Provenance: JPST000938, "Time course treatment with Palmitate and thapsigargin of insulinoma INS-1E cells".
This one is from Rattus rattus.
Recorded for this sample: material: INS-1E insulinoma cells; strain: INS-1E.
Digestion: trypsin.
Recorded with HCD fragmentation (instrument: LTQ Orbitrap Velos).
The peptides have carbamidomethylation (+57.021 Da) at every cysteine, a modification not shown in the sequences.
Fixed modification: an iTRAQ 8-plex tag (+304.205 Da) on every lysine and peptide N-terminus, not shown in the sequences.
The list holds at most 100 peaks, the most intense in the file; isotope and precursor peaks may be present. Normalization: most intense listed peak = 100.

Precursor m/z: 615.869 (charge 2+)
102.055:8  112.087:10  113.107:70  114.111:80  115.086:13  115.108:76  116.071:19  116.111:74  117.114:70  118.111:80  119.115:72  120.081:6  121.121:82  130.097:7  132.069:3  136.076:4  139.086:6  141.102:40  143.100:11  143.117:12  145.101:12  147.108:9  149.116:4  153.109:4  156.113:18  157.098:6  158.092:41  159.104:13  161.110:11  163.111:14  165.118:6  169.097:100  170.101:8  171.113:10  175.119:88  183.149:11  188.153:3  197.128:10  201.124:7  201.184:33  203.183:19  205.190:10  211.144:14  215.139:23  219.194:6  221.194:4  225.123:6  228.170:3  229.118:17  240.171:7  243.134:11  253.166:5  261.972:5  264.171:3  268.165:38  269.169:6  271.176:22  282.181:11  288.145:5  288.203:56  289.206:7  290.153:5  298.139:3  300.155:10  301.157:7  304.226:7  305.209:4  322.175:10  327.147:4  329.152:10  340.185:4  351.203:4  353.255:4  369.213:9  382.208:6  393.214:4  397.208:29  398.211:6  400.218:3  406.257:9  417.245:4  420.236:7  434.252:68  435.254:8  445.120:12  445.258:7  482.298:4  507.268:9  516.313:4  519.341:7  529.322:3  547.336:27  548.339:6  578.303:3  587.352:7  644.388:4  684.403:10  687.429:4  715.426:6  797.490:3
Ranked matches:
  ELPAVELR (firm)
Modified residues: only the fixed ones
Calculated monoisotopic mass: 1229.7286 Da
Cleavages seen: 7 of 7
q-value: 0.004
Order taken from the database: none
Peak annotations: 175.119 = y1; 288.203 = y2; 417.245 = y3; 516.313 = y4; 587.352 = y5; 684.403 = y6; 797.490 = y7; 434.252 = b1; 547.336 = b2; 644.388 = b3; 715.426 = b4; 158.092 = y1-NH3; 271.176 = y2-NH3; 400.218 = y3-NH3; 529.322 = b2-H2O; 406.257 = a1; 519.341 = a2; 687.429 = a4; 268.165 = int(PAV); 282.181 = int(LPA); 300.155 = int(AVE); 397.208 = int(PAVE); 102.055 = Imm-E; 112.087 = Imm-R-NH3; 305.209 = cleaved tag; 113.107 = reporter; 114.111 = reporter; 115.108 = reporter; 116.111 = reporter; 117.114 = reporter; 118.111 = reporter; 119.115 = reporter; 121.121 = reporter; 269.169 = int(PAV) isotope; 289.206 = y2 isotope; 398.211 = int(PAVE) isotope; 435.254 = b1 isotope; 548.339 = b2 isotope